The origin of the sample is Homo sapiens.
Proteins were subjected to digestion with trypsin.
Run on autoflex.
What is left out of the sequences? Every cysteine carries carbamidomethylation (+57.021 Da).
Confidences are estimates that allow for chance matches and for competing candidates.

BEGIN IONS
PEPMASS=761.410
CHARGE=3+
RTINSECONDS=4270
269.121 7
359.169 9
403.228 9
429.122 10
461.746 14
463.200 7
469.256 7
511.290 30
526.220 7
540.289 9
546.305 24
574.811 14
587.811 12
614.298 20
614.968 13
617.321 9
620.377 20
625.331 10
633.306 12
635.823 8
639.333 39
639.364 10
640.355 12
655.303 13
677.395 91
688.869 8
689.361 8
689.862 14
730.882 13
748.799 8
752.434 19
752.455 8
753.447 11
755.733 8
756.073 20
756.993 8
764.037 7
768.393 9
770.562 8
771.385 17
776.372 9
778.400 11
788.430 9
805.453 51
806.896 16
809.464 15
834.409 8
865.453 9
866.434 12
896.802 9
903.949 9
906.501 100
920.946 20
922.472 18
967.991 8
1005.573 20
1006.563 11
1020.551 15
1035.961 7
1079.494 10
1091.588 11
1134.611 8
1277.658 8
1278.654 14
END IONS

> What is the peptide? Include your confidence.
* VVGFHVLGPNAGEVTQGFAAALK | 99%

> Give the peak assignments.
y9 (906.50); y7 (677.40); y8 (805.45); b13++ (639.33); b11++ (546.31); y10 (1005.57); y6 (620.38); prec-NH3+++ iso1 (756.07); b8 (809.46); b10 (1020.55); b12++ (574.81); b15-NH3++ (730.88); y12-NH3++ (587.81); b11 (1091.59); b6 (639.36); b4 (403.23); y8-NH3 (788.43); b5 (540.29); b14++ (688.87); b13 (1277.66); b7 (752.46); prec-NH3+++ (755.73); y11 (1134.61); b20-NH3++ (967.99); internal-GPN (269.12)